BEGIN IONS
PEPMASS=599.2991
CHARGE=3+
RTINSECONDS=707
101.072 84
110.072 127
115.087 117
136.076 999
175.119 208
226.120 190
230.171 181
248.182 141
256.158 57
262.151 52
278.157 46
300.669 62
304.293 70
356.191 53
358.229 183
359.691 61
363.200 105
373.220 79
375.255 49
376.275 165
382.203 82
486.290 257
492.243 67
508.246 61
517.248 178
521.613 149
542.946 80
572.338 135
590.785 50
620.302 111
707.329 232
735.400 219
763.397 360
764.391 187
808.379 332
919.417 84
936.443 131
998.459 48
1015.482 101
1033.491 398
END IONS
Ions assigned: immonium Y = 136.076, y9 = 1033.491, b4 = 763.397, y7 = 808.379, b2 = 486.290, y6 = 707.329, a4 = 735.400, y1 = 175.119, internal-PQ = 226.120, b1 = 358.229, cleaved tag = 230.171, y9++ = 517.248, a3 = 572.338, y8 = 936.443, y5 = 620.302, y3 = 363.200, y9-H2O = 1015.482, y8-NH3 = 919.417, immonium Q = 101.072, y4 = 492.243, y9-H2O++ = 508.246, y2 = 262.151
Ranking:
1. [TMT6plex]-QQNYPQTSQETSR [99%]
Mods: a TMT 6/10/11-plex tag on the N-terminus | Formula: C71[13C]4H119N22[15N]O28 | Explained intensity: 74% | Cleavages seen: 11 of 12 | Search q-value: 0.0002 | Neutral mass: 1794.875 Da | Residues whose order the peaks leave open: N3-Y4

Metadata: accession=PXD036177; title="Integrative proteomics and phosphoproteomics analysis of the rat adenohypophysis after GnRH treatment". This one is from Rattus norvegicus. Sample conditions: material: adenohypophysis; multiplexed conditions: negative control and GnRH (gonadorelin) treated. The protein sample was treated with trypsin for digestion. Tandem mass spectra were obtained on Q Exactive HF by means of HCD fragmentation.